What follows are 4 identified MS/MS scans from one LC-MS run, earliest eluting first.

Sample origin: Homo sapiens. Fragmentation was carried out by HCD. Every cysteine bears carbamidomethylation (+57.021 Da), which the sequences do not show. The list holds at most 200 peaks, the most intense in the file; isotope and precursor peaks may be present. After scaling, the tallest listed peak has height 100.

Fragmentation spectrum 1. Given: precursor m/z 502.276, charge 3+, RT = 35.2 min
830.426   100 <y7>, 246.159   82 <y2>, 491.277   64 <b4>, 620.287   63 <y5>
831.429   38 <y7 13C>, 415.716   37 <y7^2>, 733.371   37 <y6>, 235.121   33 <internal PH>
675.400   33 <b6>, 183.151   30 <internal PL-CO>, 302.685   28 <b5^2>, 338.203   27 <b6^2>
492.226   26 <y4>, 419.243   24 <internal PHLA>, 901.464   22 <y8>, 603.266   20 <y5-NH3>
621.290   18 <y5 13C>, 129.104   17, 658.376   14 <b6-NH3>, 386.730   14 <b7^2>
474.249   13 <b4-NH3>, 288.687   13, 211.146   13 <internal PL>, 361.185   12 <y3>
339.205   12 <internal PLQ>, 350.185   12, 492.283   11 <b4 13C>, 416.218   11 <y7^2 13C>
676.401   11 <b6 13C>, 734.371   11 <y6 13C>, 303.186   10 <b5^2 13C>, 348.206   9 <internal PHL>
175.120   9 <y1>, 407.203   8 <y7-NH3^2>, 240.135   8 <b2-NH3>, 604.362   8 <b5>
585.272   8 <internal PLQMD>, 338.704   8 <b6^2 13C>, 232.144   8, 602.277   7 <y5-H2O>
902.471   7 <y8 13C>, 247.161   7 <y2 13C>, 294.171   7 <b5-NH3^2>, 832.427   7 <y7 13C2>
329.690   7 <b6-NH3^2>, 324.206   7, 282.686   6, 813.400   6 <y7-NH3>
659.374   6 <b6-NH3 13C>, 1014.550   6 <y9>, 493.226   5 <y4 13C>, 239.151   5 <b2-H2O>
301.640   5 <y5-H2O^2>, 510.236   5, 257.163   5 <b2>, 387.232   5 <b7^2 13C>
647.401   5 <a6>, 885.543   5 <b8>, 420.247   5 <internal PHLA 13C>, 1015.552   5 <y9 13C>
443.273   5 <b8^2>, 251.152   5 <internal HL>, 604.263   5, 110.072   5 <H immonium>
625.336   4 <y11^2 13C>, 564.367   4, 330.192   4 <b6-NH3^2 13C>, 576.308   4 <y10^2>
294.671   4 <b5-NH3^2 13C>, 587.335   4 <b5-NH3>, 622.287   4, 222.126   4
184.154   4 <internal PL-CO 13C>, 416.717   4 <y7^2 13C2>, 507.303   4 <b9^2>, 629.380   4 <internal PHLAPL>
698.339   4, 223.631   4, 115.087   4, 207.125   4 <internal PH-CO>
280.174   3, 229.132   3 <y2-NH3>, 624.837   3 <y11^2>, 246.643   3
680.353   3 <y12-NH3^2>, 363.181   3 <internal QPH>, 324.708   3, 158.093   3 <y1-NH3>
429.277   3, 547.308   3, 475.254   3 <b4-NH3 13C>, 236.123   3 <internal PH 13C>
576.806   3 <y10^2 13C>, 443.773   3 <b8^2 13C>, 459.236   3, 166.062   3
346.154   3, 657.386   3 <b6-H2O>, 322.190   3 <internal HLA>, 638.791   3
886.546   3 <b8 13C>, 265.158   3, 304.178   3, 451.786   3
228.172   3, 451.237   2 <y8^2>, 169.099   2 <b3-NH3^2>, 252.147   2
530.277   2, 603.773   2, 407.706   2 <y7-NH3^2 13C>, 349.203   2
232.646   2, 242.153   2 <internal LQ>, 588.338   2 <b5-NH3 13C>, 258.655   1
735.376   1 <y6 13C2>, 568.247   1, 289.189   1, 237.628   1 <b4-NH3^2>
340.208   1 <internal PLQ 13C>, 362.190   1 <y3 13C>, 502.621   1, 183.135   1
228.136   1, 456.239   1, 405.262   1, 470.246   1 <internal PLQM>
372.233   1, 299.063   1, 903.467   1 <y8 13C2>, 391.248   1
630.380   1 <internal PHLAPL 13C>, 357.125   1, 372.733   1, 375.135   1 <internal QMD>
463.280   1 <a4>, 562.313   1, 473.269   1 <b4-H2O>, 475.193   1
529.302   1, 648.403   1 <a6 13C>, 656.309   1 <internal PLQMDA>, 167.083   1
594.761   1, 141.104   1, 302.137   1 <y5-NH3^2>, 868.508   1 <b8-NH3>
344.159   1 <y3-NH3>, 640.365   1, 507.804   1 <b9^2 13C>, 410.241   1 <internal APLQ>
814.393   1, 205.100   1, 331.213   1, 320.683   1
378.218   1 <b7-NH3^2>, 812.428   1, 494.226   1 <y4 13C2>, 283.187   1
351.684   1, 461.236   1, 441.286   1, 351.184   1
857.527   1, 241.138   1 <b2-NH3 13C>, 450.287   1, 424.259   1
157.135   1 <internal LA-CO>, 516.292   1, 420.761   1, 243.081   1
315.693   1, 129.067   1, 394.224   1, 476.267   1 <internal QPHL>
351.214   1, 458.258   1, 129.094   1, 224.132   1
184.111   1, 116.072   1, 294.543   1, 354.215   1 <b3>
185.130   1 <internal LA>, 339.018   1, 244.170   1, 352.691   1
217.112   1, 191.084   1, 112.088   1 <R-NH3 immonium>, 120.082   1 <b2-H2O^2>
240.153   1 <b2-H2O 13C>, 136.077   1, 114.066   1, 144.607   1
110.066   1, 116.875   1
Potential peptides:
1. KQPHLAPLQMDAR: firm
Molecular formula: C65H109N21O18S; Bonds covered: 11 of 12; Source protein: AT-rich interactive domain-containing protein 3B (ARID3B, Q8IVW6); Location: 16-28

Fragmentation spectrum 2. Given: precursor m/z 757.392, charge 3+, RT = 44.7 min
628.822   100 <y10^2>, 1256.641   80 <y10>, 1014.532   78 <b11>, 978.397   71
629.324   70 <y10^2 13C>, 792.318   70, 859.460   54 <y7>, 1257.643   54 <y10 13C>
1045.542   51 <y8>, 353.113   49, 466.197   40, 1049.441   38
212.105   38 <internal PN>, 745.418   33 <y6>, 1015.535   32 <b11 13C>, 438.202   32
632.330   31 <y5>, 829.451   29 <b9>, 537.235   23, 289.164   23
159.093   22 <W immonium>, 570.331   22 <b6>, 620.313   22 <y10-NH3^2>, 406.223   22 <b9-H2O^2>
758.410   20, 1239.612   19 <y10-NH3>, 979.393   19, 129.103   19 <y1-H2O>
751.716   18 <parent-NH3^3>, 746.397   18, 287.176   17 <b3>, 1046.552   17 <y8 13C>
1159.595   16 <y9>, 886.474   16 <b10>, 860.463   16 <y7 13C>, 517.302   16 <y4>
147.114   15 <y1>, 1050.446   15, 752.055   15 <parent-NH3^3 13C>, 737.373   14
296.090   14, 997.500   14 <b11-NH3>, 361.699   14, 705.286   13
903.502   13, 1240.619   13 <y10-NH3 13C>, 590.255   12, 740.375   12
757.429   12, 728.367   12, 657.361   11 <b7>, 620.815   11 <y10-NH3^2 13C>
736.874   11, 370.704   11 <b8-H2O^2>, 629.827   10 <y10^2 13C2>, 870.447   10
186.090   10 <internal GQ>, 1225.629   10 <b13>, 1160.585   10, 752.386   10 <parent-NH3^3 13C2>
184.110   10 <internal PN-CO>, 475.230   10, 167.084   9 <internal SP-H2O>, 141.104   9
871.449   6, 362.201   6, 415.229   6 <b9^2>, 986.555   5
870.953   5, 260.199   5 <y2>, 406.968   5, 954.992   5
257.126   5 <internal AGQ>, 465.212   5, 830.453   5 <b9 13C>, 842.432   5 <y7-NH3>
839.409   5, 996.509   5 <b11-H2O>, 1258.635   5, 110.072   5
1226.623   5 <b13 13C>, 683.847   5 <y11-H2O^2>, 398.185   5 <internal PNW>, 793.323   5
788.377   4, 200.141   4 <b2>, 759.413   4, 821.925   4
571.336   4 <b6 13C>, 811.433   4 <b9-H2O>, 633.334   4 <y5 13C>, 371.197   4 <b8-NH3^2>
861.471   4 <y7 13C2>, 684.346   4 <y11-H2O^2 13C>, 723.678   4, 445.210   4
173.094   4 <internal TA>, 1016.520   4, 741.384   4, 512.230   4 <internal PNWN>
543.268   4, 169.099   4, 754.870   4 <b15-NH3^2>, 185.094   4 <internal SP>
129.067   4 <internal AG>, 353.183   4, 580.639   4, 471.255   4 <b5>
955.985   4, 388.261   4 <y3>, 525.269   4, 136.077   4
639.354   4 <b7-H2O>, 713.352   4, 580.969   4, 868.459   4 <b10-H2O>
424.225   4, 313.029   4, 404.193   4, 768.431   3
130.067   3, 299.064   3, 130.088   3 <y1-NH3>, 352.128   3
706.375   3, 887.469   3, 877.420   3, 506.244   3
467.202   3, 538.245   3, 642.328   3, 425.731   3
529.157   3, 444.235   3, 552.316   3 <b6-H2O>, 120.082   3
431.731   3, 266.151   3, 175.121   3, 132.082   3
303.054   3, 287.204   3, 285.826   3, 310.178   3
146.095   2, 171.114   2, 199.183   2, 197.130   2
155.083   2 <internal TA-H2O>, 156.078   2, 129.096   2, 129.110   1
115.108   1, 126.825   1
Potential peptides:
1. KASPSVSTAGQPNWNLDEQLK: firm
Molecular formula: C98H156N28O34; Bonds covered: 17 of 20; Source protein: AT-rich interactive domain-containing protein 3B (ARID3B, Q8IVW6); Location: 163-183

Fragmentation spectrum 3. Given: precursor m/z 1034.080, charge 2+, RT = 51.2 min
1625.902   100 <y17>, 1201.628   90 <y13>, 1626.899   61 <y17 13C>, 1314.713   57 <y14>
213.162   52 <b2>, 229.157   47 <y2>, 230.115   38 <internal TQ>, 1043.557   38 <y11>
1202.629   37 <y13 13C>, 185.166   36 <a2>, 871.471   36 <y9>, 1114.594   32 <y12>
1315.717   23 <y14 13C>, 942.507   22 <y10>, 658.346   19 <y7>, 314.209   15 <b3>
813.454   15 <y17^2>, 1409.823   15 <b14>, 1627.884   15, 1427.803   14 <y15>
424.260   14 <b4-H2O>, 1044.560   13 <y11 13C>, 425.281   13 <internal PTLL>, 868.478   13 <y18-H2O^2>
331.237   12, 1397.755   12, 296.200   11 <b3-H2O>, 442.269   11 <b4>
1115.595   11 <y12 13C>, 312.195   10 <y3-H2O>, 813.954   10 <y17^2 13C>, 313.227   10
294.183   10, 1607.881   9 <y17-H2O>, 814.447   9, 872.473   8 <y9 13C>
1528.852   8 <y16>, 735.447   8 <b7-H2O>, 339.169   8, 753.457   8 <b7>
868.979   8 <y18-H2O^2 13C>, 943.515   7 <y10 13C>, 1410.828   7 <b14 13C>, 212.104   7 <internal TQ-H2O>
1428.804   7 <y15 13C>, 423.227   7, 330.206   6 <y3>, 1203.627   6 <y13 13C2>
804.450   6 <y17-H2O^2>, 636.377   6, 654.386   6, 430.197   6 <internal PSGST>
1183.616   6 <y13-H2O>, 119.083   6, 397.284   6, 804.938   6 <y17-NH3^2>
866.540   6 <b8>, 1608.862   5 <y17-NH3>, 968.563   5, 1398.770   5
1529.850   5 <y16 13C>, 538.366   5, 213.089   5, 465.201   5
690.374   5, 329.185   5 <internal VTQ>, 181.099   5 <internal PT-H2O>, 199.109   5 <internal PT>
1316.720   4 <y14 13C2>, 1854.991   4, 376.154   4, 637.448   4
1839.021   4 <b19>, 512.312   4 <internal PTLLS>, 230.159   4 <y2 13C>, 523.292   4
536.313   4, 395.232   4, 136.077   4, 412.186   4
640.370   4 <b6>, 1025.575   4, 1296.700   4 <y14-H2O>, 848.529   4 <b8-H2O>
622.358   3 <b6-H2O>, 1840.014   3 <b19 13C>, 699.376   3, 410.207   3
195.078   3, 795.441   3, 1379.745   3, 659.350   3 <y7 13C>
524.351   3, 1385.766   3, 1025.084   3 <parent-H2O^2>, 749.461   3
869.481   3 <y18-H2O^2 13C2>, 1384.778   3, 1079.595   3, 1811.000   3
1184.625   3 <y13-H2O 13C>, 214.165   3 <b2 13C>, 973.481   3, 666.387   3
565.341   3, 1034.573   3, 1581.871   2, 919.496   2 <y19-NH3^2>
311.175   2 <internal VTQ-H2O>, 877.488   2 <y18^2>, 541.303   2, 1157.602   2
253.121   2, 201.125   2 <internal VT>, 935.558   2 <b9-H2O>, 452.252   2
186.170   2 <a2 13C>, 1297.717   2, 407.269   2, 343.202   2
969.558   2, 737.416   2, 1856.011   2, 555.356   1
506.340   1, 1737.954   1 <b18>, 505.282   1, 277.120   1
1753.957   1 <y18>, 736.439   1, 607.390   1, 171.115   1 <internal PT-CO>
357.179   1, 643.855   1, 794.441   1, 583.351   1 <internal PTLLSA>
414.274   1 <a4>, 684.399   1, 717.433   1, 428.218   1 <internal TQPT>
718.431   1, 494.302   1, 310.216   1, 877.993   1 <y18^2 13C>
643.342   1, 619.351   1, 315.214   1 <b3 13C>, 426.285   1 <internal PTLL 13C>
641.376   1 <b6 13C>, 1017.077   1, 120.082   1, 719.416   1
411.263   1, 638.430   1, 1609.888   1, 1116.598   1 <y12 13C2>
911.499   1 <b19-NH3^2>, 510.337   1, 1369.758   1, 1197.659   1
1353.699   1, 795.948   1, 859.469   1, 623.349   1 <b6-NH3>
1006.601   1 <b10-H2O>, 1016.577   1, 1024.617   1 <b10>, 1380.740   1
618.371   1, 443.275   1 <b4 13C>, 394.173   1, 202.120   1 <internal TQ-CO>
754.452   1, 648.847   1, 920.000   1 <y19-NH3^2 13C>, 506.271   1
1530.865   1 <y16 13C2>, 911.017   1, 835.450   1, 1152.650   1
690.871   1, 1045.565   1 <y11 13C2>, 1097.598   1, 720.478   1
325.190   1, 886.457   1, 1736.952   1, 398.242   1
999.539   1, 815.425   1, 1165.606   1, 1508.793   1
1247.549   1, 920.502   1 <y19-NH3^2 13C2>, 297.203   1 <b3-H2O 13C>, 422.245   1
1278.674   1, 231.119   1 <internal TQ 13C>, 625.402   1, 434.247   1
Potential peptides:
1. LVTQPTLLSATAGRPSGSTPL: good
Molecular formula: C90H155N25O30; Bonds covered: 14 of 20; Source protein: AT-rich interactive domain-containing protein 3B (ARID3B, Q8IVW6); Location: 46-66

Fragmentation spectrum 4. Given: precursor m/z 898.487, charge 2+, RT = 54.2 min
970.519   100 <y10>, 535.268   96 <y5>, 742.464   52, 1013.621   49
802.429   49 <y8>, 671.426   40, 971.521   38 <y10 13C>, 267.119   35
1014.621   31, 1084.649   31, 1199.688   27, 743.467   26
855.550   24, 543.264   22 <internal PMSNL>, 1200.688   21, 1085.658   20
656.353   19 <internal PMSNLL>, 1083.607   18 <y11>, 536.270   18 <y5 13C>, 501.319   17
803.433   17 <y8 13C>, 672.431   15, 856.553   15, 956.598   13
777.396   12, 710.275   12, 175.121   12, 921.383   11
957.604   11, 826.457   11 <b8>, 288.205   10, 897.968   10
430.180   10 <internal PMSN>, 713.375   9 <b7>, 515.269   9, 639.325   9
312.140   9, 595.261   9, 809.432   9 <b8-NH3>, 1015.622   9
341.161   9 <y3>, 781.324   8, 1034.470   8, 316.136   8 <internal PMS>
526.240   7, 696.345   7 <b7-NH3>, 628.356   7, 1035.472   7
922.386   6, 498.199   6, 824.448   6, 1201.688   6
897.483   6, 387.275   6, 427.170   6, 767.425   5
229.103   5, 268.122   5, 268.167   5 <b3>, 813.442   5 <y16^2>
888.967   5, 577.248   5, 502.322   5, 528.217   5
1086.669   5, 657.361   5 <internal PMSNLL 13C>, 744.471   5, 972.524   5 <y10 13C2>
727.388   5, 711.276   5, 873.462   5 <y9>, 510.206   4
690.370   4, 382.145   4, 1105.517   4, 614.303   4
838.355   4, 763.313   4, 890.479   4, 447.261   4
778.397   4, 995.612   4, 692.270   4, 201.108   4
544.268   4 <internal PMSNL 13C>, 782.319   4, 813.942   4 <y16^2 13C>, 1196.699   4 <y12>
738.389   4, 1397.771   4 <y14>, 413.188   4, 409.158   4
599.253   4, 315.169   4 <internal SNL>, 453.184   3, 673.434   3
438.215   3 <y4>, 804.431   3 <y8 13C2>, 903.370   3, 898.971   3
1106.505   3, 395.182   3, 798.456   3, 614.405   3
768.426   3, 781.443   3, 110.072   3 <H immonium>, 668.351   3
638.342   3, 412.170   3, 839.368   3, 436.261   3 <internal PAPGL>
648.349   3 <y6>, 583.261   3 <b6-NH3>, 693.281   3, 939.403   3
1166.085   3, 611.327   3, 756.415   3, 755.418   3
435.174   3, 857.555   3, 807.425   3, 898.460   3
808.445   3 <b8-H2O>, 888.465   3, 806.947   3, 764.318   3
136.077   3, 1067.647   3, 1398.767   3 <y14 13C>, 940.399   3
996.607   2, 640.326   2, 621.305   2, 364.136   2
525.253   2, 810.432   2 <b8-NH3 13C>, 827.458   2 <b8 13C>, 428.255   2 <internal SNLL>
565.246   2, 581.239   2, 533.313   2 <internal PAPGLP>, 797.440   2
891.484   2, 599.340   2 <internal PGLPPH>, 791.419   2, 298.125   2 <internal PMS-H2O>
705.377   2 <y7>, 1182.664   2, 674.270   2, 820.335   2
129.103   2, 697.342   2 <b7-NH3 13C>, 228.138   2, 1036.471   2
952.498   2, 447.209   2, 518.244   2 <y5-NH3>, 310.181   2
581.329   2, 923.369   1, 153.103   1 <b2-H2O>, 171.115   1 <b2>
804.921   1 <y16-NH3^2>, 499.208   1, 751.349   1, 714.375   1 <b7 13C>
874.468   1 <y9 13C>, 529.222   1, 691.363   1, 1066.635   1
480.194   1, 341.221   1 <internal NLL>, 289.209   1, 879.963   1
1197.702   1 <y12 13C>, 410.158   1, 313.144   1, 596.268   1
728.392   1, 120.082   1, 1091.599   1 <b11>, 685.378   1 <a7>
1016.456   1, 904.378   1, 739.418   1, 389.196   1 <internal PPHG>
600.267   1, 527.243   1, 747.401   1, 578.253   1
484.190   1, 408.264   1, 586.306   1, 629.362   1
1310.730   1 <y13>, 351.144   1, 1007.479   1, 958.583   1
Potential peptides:
1. VAPMSNLLPAPGLPPHGQ: firm
Molecular formula: C81H130N22O22S; Bonds covered: 14 of 17; Source protein: AT-rich interactive domain-containing protein 3B (ARID3B, Q8IVW6); Location: 134-151